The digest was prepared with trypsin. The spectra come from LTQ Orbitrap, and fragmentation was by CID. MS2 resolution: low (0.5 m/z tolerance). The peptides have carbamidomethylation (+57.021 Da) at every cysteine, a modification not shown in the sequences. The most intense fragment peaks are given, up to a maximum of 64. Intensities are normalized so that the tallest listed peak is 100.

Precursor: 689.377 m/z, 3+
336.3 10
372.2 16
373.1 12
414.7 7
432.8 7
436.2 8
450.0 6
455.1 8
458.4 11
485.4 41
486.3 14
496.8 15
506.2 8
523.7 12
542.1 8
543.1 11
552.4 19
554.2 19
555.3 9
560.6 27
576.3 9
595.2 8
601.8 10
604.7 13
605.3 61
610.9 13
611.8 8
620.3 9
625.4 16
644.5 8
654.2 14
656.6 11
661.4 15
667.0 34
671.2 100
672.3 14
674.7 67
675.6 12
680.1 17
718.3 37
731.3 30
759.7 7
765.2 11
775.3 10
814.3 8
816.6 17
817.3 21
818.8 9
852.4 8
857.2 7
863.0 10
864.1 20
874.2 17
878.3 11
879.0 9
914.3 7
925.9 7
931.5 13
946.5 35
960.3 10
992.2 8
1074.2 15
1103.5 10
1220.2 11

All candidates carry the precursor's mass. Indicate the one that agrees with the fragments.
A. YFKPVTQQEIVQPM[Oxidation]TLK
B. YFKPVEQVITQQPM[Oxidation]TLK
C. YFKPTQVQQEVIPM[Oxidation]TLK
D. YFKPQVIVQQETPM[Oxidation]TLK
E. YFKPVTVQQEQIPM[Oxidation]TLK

C, sequence YFKPTQVQQEVIPM[Oxidation]TLK. Looking at matched b and y ions, we get 12 for A, 8 for B, 18 for C, 7 for D and 11 for E.

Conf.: high
Ion assignments: 605.3 y5, 718.3 y6 +I, 817.3 y7 +V, 946.5 y8 +E, 601.8 y10(2+) +QQ, 814.3 y14(2+), 878.3 y15(2+) +K, 765.2 b6, 432.8 b7(2+) +V, 992.2 b8 +Q, 496.8 b8(2+), 560.6 b9(2+) +Q, 625.4 b10(2+) +E, 674.7 b11(2+) +V, 731.3 b12(2+) +I, 960.3 b16(2+), 620.3 b5-17